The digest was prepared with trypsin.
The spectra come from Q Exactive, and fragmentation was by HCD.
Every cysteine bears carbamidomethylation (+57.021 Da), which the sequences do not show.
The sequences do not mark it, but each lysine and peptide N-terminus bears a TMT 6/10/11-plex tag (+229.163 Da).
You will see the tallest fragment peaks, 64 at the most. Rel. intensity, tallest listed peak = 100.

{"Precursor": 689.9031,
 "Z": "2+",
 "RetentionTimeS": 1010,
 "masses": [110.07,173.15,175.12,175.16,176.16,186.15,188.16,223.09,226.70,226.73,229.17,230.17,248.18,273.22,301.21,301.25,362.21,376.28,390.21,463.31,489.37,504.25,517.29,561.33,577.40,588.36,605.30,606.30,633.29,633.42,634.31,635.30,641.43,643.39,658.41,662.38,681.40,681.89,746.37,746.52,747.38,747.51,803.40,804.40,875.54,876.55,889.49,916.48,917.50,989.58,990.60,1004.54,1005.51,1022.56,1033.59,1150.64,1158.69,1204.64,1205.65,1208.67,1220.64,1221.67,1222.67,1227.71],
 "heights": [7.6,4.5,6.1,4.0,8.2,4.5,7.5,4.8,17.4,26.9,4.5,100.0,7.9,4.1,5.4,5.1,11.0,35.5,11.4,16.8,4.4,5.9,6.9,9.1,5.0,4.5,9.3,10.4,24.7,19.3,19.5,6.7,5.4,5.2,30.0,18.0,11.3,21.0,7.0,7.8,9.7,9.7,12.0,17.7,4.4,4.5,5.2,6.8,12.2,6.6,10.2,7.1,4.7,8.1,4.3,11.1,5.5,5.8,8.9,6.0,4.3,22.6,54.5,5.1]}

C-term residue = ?
That is lysine (K).

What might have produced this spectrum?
{"CNELGLSK": "99%"}

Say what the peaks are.
whole tag 230.17
a1 362.21
y1 376.28
b1 390.21
y2 463.31
b2 504.25
a3 605.30
b3 633.29
y4 633.42
prec-NH3++ 681.40
b4 746.37
y5 746.52
b5 803.40
y6 875.54
y6 13C 876.55
b6 916.48
y7 989.58

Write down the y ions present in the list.
y1, y2, y4, y5, y6 and y7.